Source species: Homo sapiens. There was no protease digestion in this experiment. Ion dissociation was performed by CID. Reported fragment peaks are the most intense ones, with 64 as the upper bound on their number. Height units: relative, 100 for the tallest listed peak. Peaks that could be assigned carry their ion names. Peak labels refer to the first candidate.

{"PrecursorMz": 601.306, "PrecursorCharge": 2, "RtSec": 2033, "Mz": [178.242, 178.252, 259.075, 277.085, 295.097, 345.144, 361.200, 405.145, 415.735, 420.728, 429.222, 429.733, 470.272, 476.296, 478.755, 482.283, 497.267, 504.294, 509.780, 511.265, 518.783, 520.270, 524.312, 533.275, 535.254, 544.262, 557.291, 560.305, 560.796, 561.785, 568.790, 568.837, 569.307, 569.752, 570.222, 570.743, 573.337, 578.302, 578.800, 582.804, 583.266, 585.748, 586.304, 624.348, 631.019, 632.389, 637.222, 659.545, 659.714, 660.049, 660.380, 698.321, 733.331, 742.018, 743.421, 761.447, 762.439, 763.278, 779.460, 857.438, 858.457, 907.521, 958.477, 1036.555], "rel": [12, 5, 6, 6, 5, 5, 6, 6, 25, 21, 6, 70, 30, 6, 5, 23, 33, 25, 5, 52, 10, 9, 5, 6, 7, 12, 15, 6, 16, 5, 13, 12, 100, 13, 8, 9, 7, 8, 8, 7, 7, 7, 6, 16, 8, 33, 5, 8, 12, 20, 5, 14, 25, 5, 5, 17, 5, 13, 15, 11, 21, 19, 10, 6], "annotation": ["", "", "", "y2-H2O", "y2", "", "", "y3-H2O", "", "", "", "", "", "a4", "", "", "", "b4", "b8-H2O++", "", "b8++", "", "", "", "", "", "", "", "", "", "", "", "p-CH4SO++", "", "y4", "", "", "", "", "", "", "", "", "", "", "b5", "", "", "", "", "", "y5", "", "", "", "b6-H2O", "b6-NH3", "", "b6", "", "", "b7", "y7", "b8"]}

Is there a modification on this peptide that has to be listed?
Yes, this peptide has oxidation on M9.

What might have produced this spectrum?
- SRFIKFQEM(ox) [99%]

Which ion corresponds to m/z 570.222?
Ion: y4. m/z: 570.222. Corresponds to the last 4 residues (FQEM), charge 1+.

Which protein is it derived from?
DNA replication licensing factor MCM7 (MCM7, P33993), residues 227 to 235.

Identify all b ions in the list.
b4, b5, b6, b7 and b8.